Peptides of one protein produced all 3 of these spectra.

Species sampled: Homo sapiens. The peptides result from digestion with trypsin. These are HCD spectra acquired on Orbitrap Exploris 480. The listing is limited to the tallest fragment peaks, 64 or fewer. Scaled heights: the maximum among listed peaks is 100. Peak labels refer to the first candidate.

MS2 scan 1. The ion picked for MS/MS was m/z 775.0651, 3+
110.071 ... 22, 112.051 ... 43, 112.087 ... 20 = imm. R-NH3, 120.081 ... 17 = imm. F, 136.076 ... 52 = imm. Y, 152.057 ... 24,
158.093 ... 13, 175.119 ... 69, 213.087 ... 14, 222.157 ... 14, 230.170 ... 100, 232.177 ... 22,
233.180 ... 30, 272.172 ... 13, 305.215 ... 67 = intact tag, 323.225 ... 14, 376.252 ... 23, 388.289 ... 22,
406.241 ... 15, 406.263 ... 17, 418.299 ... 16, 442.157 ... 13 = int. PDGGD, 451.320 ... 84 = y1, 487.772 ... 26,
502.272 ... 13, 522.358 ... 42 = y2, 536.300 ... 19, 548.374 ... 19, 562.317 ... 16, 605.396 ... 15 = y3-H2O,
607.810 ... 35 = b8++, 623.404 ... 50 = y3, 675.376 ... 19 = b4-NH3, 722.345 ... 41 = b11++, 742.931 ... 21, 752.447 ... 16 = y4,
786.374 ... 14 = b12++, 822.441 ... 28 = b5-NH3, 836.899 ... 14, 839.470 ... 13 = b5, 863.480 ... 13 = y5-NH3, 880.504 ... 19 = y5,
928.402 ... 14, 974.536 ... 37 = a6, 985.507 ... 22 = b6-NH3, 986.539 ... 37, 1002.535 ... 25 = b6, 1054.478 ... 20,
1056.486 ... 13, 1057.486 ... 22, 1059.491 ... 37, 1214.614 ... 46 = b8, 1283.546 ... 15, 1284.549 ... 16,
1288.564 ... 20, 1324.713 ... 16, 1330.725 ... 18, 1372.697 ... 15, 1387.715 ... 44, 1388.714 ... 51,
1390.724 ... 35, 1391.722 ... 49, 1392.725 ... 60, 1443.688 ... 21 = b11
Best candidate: (tmtpro)-GRSSFYPDGGDQETAK(tmtpro)
Confidence in the match: 0.99

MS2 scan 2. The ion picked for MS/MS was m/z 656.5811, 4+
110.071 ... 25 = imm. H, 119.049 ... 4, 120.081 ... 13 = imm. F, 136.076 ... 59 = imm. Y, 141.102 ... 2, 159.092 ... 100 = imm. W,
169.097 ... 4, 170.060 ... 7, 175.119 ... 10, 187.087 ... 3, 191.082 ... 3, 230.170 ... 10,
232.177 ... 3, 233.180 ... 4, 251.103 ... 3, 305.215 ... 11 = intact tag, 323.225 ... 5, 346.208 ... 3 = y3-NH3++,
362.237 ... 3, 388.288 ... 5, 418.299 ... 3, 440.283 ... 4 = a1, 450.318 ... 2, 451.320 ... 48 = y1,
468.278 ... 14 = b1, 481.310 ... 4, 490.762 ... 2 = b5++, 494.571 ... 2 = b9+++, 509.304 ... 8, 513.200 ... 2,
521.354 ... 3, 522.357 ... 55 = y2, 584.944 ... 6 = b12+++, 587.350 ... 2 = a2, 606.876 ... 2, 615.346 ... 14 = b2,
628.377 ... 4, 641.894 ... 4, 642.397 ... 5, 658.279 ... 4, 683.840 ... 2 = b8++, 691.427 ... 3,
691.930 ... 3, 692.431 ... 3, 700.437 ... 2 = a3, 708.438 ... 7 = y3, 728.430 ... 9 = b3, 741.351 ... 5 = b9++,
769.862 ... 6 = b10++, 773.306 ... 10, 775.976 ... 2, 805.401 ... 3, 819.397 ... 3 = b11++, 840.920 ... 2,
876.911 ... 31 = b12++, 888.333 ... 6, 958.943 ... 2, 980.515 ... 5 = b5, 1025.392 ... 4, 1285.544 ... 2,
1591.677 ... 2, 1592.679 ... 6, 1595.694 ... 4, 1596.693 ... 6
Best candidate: (tmtpro)-YFLHDDRDDGVDYWAK(tmtpro)
Confidence in the match: 0.99

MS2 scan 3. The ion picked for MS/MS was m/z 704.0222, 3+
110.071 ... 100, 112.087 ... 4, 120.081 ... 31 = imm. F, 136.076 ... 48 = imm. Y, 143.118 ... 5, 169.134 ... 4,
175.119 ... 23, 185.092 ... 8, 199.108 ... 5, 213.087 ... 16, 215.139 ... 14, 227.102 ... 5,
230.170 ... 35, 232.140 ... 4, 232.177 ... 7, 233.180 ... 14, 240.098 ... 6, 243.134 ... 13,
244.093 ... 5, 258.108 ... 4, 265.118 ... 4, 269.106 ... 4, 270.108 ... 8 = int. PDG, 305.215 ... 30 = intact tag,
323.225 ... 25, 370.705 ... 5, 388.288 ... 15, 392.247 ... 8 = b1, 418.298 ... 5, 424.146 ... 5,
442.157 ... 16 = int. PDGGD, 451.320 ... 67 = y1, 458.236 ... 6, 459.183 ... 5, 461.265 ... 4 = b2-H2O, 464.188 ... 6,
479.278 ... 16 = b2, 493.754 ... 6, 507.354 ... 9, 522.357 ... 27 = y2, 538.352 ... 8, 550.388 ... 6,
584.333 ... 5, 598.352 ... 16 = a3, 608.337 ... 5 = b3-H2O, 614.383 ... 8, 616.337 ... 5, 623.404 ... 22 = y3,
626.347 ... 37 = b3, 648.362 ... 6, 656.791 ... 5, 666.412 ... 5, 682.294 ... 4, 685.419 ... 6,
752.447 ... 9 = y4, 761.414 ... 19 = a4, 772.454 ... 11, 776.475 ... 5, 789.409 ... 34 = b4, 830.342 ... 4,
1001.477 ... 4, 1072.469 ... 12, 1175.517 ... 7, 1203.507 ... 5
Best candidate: (tmtpro)-SSFYPDGGDQETAK(tmtpro)
Confidence in the match: 0.99

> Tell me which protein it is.
Bcl-2-associated transcription factor 1 (BCLAF1, Q9NYF8).

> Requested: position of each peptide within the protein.
GRSSFYPDGGDQETAK (317-332), SSFYPDGGDQETAK (319-332), YFLHDDRDDGVDYWAK (846-861).

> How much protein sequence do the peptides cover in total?
32/920 residues (3%).